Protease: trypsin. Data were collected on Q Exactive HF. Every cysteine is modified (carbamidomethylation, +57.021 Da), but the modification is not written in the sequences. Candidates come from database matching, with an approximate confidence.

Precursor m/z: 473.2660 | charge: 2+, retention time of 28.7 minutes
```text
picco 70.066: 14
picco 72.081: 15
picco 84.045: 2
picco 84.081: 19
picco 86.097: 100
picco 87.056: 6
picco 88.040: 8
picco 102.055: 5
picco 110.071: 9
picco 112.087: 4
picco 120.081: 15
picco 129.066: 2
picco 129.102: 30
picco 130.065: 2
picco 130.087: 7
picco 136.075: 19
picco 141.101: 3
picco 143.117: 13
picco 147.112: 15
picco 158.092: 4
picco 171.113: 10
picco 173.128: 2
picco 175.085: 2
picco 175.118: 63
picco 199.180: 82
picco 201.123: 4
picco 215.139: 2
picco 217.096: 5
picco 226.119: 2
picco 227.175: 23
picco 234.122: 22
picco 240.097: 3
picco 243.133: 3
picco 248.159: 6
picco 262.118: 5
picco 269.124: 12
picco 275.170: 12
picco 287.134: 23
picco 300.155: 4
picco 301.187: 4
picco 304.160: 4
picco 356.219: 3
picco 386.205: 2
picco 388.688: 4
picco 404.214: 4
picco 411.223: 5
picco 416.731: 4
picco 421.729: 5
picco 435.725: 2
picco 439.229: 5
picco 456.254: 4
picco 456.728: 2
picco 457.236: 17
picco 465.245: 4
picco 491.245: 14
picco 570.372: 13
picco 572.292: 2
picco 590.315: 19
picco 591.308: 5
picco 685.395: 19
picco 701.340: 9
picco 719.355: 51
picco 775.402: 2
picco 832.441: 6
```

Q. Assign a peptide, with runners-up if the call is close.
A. LIEVSEGAK (0.99)

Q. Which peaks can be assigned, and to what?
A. 147.112 y1 +K, 275.170 y3 +GA, 404.214 y4 +E, 491.245 y5 +S, 590.315 y6 +V, 719.355 y7 +E, 832.441 y8 +I, 227.175 b2 +LI, 356.219 b3 +E, 129.102 y1-H2O, 130.087 y1-NH3, 201.123 y2-NH3, 386.205 y4-H2O, 701.340 y7-H2O, 199.180 a2, 129.066 internal GA, 215.139 internal IE-CO, 243.133 internal IE, 72.081 imm(V), 84.045 imm(E-H2O), 84.081 imm(K-NH3), 86.097 imm(L/I), 102.055 imm(E)

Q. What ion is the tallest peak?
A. For m/z 86.097, the assignment is imm(L/I): the immonium ion of leucine or isoleucine.

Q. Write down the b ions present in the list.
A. b2 and b3.

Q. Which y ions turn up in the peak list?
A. y1, y3, y4, y5, y6, y7 and y8.

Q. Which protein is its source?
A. Enoyl reductase (ER) domain-containing protein (100119905, A0A7M7HDZ6), residues 115 to 123.